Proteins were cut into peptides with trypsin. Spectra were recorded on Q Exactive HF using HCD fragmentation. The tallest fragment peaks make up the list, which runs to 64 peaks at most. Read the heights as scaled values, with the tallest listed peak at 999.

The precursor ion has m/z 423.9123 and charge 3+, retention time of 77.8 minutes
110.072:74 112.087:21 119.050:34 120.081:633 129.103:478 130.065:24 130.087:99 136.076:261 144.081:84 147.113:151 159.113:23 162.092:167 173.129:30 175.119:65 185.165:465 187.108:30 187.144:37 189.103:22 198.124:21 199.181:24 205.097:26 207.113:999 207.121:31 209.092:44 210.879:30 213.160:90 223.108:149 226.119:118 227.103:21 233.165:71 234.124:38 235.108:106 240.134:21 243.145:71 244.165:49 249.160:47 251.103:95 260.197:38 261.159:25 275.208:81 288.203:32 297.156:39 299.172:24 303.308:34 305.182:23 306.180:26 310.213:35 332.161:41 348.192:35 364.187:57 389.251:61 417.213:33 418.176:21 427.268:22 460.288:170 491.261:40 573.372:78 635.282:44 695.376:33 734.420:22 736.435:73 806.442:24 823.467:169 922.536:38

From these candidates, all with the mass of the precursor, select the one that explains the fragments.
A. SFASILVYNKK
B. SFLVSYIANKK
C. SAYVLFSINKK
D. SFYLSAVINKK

B, which is SFLVSYIANKK.

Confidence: secure
Fragment matches: y1 (147.113), y2 (275.208), y3 (389.251), y4 (460.288), y5 (573.372), y6 (736.435), y7 (823.467), y8 (922.536), b2 (235.108), b3 (348.192), y1-H2O (129.103), y1-NH3 (130.087), y7-NH3 (806.442), a2 (207.113), internal-VS-CO (159.113), internal-LV-CO (185.165), internal-VS (187.108), internal-LV (213.160), internal-SY-CO (223.108), internal-FL-CO (233.165), internal-NK (243.145), internal-SY (251.103), internal-FL (261.159), internal-IAN (299.172), internal-SYI (364.187), internal-IANK (427.268), immonium F (120.081), immonium Y (136.076)